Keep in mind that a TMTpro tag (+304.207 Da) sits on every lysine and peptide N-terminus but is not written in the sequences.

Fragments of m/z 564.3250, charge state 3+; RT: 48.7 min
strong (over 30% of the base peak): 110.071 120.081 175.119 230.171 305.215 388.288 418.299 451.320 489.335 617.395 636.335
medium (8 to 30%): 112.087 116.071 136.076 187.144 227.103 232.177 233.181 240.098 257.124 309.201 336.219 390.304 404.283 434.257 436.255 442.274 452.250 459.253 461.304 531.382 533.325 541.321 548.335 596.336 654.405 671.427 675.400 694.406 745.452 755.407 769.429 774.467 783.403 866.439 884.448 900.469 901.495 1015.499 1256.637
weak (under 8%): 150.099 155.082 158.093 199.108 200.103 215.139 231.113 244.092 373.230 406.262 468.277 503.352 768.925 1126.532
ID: LLQDMDINRLR (confidence 0.99)
Mods: only the fixed ones | Molecular formula: C66[13C]7H128N20[15N]2O21S | Monoisotopic mass: 1689.9521 Da | Protein's organism: Homo sapiens | Measured neutral mass: 1689.953 Da
Annotated peaks: 175.119 (y1), 671.427 (y5), 336.219 (y5++), 459.253 (y7++), 418.299 (b1), 531.382 (b2), 774.467 (b4), 158.093 (y1-NH3), 541.321 (y4-NH3), 654.405 (y5-NH3), 769.429 (y6-NH3), 900.469 (y7-NH3), 1015.499 (y8-NH3), 1256.637 (y10-NH3), 390.304 (a1), 112.087 (R-NH3 immonium), 305.215 (cleaved tag)

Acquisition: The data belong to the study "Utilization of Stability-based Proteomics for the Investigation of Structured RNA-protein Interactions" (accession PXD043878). Species sampled: Homo sapiens. The sample: strain: LNCaP; material: nuclear lysate. Peptides were produced with trypsin as the protease. Acquisition: HCD on Orbitrap Exploris 480.